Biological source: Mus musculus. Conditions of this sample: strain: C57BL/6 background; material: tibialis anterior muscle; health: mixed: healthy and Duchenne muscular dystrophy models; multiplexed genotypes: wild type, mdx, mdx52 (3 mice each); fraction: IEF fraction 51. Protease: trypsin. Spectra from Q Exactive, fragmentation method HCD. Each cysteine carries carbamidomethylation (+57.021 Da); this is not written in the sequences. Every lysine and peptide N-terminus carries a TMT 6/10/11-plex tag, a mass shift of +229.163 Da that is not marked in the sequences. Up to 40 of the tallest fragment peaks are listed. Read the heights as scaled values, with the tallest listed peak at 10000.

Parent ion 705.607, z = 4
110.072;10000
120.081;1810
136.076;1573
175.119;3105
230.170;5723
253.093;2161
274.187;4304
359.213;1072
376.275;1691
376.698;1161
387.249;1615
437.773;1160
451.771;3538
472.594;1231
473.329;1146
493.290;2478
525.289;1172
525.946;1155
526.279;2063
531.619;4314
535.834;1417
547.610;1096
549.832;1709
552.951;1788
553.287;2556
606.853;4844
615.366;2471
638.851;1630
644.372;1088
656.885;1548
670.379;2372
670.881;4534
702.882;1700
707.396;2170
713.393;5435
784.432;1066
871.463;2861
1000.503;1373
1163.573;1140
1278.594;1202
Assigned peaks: {"175.119": "y1 +R", "274.187": "y2 +V", "644.372": "y5 +LQE", "713.393": "y6 +S[-18.0106]", "784.432": "y7 +A", "871.463": "y8 +S", "1000.503": "y9 +E", "1163.573": "y10 +Y", "1278.594": "y11 +D", "387.249": "b3(2+) +GKE", "451.771": "b4(2+) +E", "525.289": "b5(2+) +M[+15.9949]", "638.851": "b7(2+) +LN", "702.882": "b8(2+) +Q", "552.951": "b10(3+) +HD", "253.093": "int HD", "110.072": "immonium H", "136.076": "immonium Y", "230.170": "cleaved tag", "553.287": "b10(3+) 13C"}
Possible peptides:
* GKEEM[+15.9949]LNQHDYESAS[-18.0106]LQEVR 0.85
* another sequence or form 0.15
Modifications: oxidation on M5 and dehydration on S15
Theoretical neutral mass: 2818.3962 Da
Matched intensity: 57%
Bonds covered: 14 of 19
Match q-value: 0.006
Protein: Alpha-actinin-3 (Actn3, O88990)